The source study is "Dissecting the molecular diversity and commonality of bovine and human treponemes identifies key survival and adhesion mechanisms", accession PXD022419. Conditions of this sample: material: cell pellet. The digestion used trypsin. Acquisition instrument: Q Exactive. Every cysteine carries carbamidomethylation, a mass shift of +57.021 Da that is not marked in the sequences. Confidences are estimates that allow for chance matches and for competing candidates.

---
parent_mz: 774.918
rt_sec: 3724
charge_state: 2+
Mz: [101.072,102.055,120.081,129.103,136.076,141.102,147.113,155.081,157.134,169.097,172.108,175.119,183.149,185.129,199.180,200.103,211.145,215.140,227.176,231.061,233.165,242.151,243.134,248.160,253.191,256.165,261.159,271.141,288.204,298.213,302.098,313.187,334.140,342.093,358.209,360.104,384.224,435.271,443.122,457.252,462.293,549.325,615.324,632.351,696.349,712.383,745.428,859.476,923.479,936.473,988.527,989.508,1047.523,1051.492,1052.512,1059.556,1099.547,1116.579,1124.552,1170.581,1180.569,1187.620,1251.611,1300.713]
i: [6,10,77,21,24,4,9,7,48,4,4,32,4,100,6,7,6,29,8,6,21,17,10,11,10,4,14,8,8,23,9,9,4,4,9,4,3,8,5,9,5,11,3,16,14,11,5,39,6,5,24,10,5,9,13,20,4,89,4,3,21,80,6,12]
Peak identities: immonium E at 102.055 | immonium F at 120.081 | a2 at 157.134 | y1 at 175.119 | b2 at 185.129 | internal AGA at 200.103 | internal LAG at 242.151 | internal ALA at 256.165 | y2 at 288.204 | b3 at 298.213 | internal ALAG at 313.187 | y3 at 435.271 | y5-CH4SO at 632.351 | y5 at 696.349 | y7-CH4SO at 859.476 | y7 at 923.479 | y8-CH4SO at 988.527 | y8 at 1052.512 | y9-CH4SO at 1059.556 | y10-CH4SO at 1116.579 | y10 at 1180.569 | y11-CH4SO at 1187.620 | y11 at 1251.611
Interpretation: IALAGAENINM(+15.99)FLR, probability 0.99
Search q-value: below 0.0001; From protein: Protein translocase subunit SecA (secA, A0AAE6M922); Protein positions: 763-776